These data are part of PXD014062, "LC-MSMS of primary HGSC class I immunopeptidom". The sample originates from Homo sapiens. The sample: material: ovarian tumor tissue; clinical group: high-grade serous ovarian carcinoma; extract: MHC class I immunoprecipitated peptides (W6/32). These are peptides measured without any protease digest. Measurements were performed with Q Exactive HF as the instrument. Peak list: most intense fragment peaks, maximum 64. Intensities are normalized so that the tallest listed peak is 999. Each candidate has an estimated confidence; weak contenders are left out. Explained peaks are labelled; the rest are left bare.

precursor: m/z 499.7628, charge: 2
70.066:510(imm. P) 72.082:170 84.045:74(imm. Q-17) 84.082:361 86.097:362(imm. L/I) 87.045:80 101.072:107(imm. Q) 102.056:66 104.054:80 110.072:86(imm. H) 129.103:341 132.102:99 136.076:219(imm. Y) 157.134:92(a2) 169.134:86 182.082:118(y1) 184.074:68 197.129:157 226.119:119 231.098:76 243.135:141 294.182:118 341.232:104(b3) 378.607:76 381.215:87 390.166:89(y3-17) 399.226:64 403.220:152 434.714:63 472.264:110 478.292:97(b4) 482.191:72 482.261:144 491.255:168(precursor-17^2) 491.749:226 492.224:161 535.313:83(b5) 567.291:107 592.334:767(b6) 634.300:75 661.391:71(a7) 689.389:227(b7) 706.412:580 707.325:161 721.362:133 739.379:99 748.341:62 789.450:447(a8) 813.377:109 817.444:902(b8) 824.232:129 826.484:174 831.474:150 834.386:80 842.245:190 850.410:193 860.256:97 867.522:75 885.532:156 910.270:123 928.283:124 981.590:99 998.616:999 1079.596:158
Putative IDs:
1. ALRHGGPQY (confident, 99%)
Modifications: none; Theoretical neutral mass: 997.5094 Da; Error: +1.7 ppm; Protein match: Prostaglandin E synthase (PTGES, O14684); Protein's organism: Homo sapiens; Observed mass: 997.511 Da